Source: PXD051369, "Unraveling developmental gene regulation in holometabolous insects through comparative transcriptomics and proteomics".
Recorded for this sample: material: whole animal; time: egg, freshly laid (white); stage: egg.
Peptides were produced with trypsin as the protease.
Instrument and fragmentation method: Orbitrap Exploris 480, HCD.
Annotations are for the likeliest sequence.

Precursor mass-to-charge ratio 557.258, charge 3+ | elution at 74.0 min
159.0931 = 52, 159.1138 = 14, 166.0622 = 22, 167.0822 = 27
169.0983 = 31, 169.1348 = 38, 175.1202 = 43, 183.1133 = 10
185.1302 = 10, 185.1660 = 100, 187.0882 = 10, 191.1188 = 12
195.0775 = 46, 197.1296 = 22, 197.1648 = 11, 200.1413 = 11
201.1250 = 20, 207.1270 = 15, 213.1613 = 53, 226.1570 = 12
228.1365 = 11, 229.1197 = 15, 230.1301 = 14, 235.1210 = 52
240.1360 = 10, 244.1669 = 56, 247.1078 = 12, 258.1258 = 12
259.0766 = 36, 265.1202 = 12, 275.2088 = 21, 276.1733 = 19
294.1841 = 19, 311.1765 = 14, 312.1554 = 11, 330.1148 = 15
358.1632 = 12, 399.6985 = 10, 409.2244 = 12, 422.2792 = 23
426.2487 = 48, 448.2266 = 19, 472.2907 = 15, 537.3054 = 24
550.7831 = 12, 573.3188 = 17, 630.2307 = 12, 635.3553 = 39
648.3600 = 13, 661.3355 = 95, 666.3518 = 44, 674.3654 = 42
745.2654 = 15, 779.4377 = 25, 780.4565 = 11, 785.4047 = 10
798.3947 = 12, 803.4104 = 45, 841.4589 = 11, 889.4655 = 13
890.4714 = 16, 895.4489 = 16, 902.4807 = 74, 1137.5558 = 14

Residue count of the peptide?
13 residues in total.

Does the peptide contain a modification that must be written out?
Yes. The peptide carries the following: oxidation on M2.

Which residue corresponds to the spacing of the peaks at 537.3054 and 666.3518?
Measured gap 129.0464 versus residue mass 129.0426: a match to glutamate (E).

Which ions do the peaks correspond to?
{"y2 +KK": 275.2088, "y3 +F": 422.2792, "y4 +D": 537.3054, "y5 +E": 666.3518, "y6 +L": 779.4377, "y9 +DDQ": 1137.5558, "y7-NH3": 890.4714, "b2-NH3": 259.0766, "b3-NH3": 330.1148, "b5-H2O": 630.2307, "b6-H2O": 745.2654, "Imm-W": 159.0931}

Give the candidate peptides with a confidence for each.
* QM[+15.9949]AWDDQLEDFKK (0.99)
Another precursor seems to contribute: VIVETFPPGR (2+), giving y1 175.1202, b2 213.1613, y4 426.2487, y5 573.3188, y6 674.3654, y7 803.4104, y8 902.4807